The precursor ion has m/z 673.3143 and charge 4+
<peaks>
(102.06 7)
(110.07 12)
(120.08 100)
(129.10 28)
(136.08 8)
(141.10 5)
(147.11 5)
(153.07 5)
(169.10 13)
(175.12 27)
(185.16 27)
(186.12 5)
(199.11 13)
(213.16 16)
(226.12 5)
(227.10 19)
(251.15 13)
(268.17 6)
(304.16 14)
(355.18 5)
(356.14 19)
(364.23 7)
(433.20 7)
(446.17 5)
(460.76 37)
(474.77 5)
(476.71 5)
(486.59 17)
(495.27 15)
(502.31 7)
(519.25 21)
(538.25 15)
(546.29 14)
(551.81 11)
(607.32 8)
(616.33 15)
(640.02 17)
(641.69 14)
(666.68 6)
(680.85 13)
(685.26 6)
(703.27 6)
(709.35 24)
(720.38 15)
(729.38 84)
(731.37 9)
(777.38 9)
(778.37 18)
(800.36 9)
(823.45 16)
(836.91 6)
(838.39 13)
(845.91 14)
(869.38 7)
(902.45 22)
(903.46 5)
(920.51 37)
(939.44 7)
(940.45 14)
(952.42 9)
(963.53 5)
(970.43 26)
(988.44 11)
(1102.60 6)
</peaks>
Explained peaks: 175.12 (y1) | 502.31 (y4) | 823.45 (y7) | 920.51 (y8) | 460.76 (y8 2+) | 778.37 (y13 2+) | 519.25 (y13 3+) | 169.10 (b2) | 268.17 (b3) | 800.36 (b8) | 988.44 (b10) | 495.27 (y9-H3PO4 2+) | 1102.60 (y10-H3PO4) | 551.81 (y10-H3PO4 2+) | 616.33 (y11-H3PO4 2+) | 680.85 (y12-H3PO4 2+) | 729.38 (y13-H3PO4 2+) | 869.38 (b9-H2O) | 970.43 (b10-H2O) | 141.10 (a2) | 199.11 (internal-PE-CO) | 227.10 (internal-PE) | 356.14 (internal-PEE) | 433.20 (internal-STFP) | 446.17 (internal-PSTC[+57.0215]) | 102.06 (imm E) | 110.07 (imm H) | 120.08 (imm F)
Sequence: APVPSTC[+57.0215]SSTFPEELS[+79.9663]PPSHQAKR, probability 0.99
Modifications: carbamidomethylation on C7 and phosphorylation on S16
Elemental formula: C112H177N32O41PS
Intensity explained: 58%
Backbone bonds with an ion: 9 of 23
Protein match: Nuclear mitotic apparatus protein 1 (NUMA1, Q14980)
Species: Homo sapiens
Neutral mass: 2689.228 Da
Residues whose order the peaks leave open: A1-P2, P4-S8, S9-T10, P12-S16, P18-H20, Q21-K23

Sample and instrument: Species of origin: Homo sapiens. Sample details: material: cultured cells (cell line). MS instrument: Q Exactive HF.